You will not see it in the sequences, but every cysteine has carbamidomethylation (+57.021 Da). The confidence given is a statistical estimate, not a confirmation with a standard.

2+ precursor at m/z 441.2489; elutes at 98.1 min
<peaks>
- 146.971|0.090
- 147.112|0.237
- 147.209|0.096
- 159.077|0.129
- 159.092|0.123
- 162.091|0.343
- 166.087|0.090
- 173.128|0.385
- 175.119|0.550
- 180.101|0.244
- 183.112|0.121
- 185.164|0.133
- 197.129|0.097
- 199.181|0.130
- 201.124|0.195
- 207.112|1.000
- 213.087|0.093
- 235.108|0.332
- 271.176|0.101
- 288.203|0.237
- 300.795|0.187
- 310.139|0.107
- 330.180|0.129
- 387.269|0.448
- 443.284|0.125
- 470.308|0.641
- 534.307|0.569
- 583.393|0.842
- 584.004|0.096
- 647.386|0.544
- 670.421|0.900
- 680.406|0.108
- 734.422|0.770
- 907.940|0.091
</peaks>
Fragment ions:
y1	175.119
y2	288.203
y3	387.269
y4	534.307
y5	647.386
y6	734.422
b2	235.108
y2-NH3	271.176
y4-CH4SO	470.308
y5-CH4SO	583.393
y6-CH4SO	670.421
b3-H2O	330.180
a2	207.112
SL-CO internal	173.128
SL-H2O internal	183.112
SL internal	201.124
Candidates, best first:
  FSLM(ox)VLR (secure)
Mods: oxidation on M4
Error: -0.9 ppm
Cleavages seen: 6 of 6
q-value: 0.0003

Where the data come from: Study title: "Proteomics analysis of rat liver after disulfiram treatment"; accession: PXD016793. The sample was prepared from Rattus norvegicus. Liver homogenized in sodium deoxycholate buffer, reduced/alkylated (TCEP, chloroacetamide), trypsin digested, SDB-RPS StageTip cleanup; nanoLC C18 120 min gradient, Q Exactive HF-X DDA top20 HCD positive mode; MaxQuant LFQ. Sample details: strain: Sprague-Dawley; material: liver; treatment: disulfiram; dose: 100 mg/kg body weight; medium: standard diet; time: 12 weeks. Proteolysis: trypsin. The fragments were produced by HCD.